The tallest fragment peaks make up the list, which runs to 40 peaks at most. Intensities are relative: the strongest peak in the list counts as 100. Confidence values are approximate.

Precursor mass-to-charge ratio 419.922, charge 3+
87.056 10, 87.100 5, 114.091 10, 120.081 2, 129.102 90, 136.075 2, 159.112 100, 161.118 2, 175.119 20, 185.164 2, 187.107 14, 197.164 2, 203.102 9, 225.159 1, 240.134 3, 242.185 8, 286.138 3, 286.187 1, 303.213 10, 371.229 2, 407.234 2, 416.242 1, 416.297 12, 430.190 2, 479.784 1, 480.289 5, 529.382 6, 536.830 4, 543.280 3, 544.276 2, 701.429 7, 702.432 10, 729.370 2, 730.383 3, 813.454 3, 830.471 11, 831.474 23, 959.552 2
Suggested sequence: SVLKEGDILKR (confidence 99%)
PTMs: none | Molecular formula: C55H100N16O17 | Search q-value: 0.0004
Ion assignments: y1 at 175.119, y2 at 303.213, y3 at 416.297, y4 at 529.382, y6 at 701.429, y7 at 830.471, y8 2+ at 479.784, b2 at 187.107, b7 at 729.370, y2-NH3 at 286.187, a2 at 159.112, int. LK at 242.185, int. GDI at 286.138, int. LKE at 371.229, int. KEGD at 430.190

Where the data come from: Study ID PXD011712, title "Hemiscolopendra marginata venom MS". The sample is from Hemiscolopendra marginata. Sample conditions: material: whole venom; treatment: spiked with E. coli protein standards. Enzymatic digestion was performed using trypsin. Note that the instrument was Q Exactive.